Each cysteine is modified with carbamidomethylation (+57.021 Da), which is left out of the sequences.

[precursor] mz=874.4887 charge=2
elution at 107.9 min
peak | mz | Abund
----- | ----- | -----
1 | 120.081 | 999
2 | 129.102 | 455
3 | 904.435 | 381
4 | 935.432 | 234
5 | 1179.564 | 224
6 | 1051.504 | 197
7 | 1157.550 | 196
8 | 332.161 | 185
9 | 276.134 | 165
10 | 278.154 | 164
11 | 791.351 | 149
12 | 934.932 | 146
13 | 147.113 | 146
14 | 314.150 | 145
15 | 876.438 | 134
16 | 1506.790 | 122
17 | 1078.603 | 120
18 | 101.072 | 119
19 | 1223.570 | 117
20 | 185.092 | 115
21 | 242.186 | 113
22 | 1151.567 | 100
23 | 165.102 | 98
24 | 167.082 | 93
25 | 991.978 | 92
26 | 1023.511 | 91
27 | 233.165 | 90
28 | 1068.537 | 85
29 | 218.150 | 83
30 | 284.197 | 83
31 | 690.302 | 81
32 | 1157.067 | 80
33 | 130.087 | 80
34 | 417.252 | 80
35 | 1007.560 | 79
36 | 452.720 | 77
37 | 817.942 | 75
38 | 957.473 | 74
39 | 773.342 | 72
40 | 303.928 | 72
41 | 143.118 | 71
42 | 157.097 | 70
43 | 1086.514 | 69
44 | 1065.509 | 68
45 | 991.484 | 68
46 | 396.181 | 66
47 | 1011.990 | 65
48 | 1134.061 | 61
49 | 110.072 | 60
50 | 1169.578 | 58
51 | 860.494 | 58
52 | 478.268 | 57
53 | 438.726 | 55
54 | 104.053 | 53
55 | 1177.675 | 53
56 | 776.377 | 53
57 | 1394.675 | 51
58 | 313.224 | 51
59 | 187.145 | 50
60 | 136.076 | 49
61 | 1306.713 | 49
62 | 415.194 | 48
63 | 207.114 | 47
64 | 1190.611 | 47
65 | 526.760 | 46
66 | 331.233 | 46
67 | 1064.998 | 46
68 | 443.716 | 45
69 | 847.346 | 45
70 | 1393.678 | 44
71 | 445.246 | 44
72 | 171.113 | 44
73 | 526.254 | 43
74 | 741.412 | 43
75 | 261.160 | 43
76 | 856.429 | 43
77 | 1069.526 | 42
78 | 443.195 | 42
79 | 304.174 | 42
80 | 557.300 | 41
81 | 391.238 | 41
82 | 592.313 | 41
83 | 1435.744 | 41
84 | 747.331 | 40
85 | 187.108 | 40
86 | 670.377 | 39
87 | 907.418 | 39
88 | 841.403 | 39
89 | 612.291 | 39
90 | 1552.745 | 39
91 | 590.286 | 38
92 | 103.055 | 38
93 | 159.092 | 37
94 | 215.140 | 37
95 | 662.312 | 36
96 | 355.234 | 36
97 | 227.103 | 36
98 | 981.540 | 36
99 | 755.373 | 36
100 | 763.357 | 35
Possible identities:
1) LKAEEVAFWTELLAK	near certain, 99%
Formula: C83H130N18O23; Error: +4.1 ppm; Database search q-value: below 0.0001; Neutral mass: 1746.963 Da
Fragment assignments:
immonium F	120.081
y1-H2O	129.102
y1-NH3	130.087
y1	147.113
immonium W	159.092
y2	218.150
b2	242.186
b3	313.224
y3	331.233
b6	670.377
b7	741.412
y14^2	817.942
y7	860.494
y8	1007.560
y9	1078.603
y10	1177.675
y11	1306.713
y12	1435.744
y13	1506.790
Probable second peptide in the scan: FRCPETLFQPSFIGMESAGIHETTYNSIMK/4 at m/z 873.67, with y2 278.154, y3 391.238, y4 478.268, y5 592.313, b5 690.302, y6 755.373, b6 791.351, y7 856.429, b7 904.435, y8 957.473, b8 1051.504, y9 1086.514, b9 1179.564, y10 1223.570, y12 1393.678

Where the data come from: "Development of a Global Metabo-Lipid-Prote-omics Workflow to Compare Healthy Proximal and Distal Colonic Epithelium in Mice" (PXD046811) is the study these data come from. The sample was obtained from Mus musculus. Sample conditions: genotype: wild type; health: healthy. Proteins were cut into peptides with trypsin. The mass spectrometer used was Q Exactive HF-X, with HCD as the fragmentation method.